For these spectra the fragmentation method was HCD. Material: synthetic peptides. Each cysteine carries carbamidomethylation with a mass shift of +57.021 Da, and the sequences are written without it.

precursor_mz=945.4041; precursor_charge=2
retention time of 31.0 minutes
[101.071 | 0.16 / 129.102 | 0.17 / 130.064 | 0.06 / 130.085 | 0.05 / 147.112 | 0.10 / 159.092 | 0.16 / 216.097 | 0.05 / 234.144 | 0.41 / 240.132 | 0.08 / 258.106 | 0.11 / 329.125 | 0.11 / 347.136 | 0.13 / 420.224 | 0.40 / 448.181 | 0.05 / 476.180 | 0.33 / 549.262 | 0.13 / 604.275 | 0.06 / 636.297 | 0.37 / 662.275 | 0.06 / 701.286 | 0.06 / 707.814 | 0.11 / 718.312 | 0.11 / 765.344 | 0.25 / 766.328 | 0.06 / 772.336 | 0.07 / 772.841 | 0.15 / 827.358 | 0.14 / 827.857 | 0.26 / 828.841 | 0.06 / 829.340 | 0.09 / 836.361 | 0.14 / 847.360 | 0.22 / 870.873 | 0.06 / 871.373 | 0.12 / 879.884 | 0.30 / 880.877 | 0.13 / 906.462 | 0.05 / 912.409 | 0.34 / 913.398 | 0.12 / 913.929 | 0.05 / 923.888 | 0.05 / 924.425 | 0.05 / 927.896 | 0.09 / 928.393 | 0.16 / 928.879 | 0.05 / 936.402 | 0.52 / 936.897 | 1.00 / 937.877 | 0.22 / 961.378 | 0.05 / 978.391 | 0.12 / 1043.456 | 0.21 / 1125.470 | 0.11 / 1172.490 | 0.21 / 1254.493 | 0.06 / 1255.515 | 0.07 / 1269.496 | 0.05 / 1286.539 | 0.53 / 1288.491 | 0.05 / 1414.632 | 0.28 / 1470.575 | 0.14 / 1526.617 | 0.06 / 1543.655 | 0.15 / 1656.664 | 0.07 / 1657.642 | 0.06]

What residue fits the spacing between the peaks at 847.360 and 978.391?
Here the gap is 131.031, a match for methionine (M) with its residue mass of 131.040.

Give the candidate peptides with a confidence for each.
MSQEKNEMFESEWSK (99%)

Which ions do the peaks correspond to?
m/z 147.112: y1+
m/z 234.144: y2+
m/z 420.224: y3+
m/z 549.262: y4+
m/z 636.297: y5+
m/z 765.344: y6+
m/z 912.409: y7+
m/z 1043.456: y8+
m/z 1172.490: y9+
m/z 1286.539: y10+
m/z 1414.632: y11+
m/z 707.814: y11++
m/z 1543.655: y12+
m/z 772.336: y12++
m/z 836.361: y13++
m/z 879.884: y14++
m/z 347.136: b3+
m/z 476.180: b4+
m/z 604.275: b5+
m/z 718.312: b6+
m/z 847.360: b7+
m/z 978.391: b8+
m/z 1125.470: b9+
m/z 1254.493: b10+
m/z 1470.575: b12+
m/z 1656.664: b13+
m/z 828.841: b13++
m/z 129.102: y1-H2O+
m/z 130.085: y1-NH3+
m/z 1269.496: y10-NH3+
m/z 1526.617: y12-NH3+
m/z 827.358: y13-H2O++
m/z 827.857: y13-NH3++
m/z 870.873: y14-H2O++
m/z 871.373: y14-NH3++
m/z 329.125: b3-H2O+
m/z 701.286: b6-NH3+
m/z 829.340: b7-H2O+
m/z 961.378: b8-NH3+
m/z 662.275: b11-H2O++
m/z 448.181: a4+
m/z 936.402: precursor-H2O++
m/z 936.897: precursor-NH3++
m/z 216.097: int SQ
m/z 258.106: int QE
m/z 101.071: imm. Q
m/z 159.092: imm. W

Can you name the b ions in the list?
b3, b4, b5, b6, b7, b8, b9, b10, b12 and b13.

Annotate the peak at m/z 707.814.
The peak at m/z 707.814 is assigned to y11++, which represents the last 11 residues (KNEMFESEWSK), charge 2+.

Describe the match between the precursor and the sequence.
We calculate m/z 945.4059, so the error is -1.9 ppm.